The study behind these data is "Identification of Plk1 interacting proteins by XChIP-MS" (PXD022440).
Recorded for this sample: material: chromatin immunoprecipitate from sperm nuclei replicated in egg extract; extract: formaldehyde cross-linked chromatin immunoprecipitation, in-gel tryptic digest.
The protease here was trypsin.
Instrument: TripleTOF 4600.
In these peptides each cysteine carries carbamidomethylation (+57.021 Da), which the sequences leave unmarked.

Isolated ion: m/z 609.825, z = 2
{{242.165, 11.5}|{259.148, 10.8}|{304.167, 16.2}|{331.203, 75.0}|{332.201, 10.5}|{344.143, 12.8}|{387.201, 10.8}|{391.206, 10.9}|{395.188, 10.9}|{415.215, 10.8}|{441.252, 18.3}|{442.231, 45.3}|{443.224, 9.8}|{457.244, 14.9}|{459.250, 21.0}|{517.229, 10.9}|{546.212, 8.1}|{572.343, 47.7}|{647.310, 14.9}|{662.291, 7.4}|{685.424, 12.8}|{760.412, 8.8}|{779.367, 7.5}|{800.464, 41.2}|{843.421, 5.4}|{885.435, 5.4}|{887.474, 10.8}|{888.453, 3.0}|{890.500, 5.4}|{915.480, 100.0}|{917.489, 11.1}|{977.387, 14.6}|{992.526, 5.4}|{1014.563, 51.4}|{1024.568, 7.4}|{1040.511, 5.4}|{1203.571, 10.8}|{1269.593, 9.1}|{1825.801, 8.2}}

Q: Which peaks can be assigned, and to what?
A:
331.203: y3
459.250: y4
572.343: y5
685.424: y6
800.464: y7
915.480: y8
1014.563: y9
304.167: b3
647.310: b6
888.453: b8
441.252: y4-H2O
442.231: y4-NH3

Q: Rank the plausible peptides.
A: GFVDDIIQPSK
Match confidence: very high
Other contenders: -

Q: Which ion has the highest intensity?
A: The ion y8 accounts for m/z 915.480: the last 8 residues (DDIIQPSK), charge 1+.

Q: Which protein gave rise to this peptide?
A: Propionyl-CoA carboxylase beta chain, mitochondrial (pccb.L, Q6P7H8), residues 502 to 512; it is shared, with other genes numbering 1.